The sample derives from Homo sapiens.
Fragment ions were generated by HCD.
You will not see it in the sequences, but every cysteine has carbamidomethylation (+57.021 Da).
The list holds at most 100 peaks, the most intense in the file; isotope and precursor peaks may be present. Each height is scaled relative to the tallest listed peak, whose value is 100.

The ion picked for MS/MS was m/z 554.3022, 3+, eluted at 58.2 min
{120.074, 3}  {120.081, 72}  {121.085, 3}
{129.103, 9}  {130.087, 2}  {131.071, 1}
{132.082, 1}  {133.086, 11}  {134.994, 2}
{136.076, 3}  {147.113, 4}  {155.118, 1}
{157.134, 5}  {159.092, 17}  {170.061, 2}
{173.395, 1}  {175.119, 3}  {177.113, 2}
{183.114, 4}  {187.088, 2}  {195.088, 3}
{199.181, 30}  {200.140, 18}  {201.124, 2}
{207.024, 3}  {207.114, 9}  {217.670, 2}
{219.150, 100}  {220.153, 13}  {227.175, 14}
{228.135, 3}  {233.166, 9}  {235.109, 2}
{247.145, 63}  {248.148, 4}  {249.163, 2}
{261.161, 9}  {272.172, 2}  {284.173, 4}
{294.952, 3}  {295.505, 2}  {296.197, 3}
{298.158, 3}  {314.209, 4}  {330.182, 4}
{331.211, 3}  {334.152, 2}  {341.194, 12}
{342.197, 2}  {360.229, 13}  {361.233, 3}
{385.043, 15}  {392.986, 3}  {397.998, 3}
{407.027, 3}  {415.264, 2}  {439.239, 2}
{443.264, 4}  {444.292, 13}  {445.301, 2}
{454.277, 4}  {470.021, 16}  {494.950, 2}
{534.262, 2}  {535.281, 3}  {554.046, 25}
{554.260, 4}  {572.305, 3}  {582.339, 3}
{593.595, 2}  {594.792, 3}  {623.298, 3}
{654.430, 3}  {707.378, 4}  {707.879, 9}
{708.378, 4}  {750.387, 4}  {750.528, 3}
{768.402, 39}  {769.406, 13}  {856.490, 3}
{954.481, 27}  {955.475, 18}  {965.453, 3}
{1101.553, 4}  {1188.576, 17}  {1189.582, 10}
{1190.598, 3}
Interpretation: VFLISFWGEQIGHK
Conf.: 99%
Chemical formula: C81H117N19O19
Calculated monoisotopic mass: 1659.8773 Da
Precursor error: +4.5 ppm
Bond coverage: 11 of 13
Source protein: V-type proton ATPase 116 kDa subunit a 2 (ATP6V0A2, Q9Y487)
Residues: 224-237
Species: Homo sapiens
Precursor neutral mass: 1659.885 Da
Residues the ladder does not order: V1-F2, G8-E9
Peak labels: imm(F) = 120.081, imm(F) isotope = 121.085, y1-H2O = 129.103, y1-NH3 = 130.087, y1 = 147.113, imm(W) = 159.092, IS-H2O internal = 183.114, GH internal = 195.088, LI-CO internal = 199.181, IS internal = 201.124, SF-CO internal = 207.114, a2 = 219.150, a2 isotope = 220.153, LI internal = 227.175, FL-CO internal = 233.166, SF internal = 235.109, b2 = 247.145, b2 isotope = 248.148, FL internal = 261.161, y2 = 284.173, LIS-H2O internal = 296.197, LIS internal = 314.209, y3 = 341.194, y3 isotope = 342.197, b3 = 360.229, b3 isotope = 361.233, y4 = 454.277, y5 = 582.339, y10++ = 594.792, y12++ = 707.879, y12++ isotope = 708.378, y7-H2O = 750.387, y7 = 768.402, y7 isotope = 769.406, y8 = 954.481, y9 = 1101.553, y10 = 1188.576, y10 isotope = 1189.582